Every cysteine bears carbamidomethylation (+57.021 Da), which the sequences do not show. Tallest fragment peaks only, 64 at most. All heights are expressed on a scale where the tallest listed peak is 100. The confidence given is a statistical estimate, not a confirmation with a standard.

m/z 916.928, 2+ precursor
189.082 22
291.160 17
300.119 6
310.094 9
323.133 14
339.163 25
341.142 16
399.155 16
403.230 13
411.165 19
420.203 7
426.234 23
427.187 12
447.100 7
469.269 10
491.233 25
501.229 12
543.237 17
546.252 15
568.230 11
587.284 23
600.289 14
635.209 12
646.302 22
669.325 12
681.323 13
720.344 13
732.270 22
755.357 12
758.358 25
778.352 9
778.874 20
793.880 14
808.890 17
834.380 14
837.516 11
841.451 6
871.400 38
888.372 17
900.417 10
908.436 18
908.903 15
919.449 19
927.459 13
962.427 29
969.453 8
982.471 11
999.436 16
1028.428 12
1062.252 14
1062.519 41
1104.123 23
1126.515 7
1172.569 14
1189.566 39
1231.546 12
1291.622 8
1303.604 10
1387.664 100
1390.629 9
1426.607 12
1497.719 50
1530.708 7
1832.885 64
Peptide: SETQPTQVQDDLAESGK [very high]
Theoretical neutral mass: 1831.8436 Da
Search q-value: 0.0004
Protein match: Mitochondria-eating protein (Spata18, Q0P557)
Position in protein: 129-145
Neutral mass: 1831.841 Da
Peptide ends: one end was not made by the enzyme
Peak assignments:
* 189.082 = a2
* 291.160 = y3
* 300.119 = b3-H2O
* 420.203 = y4
* 426.234 = int(PTQV)
* 491.233 = y5
* 543.237 = b5
* 758.358 = y14++
* 808.890 = y15++
* 834.380 = y8
* 871.400 = b8
* 962.427 = y9
* 1189.566 = y11
* 1387.664 = y13
* 1497.719 = y14-H2O

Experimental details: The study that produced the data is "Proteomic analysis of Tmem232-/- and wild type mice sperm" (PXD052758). The sample is from Mus musculus. The study asks how loss of the transmembrane protein TMEM232 causes immotile, malformed sperm and male infertility in mice. Sperm from caudal epididymides of three Tmem232 knockout and three wild-type adult mice were compared by TMT-labelled quantitative proteomics. The sample: material: sperm from caudal epididymis; time: 8 weeks old; multiplexed genotypes: Tmem232 knockout and wild type. The digest was prepared with trypsin. The mass spectrometer was timsTOF Pro. Peaks come from MaxQuant's processed lists, in which most multiply charged fragments are given as 1+.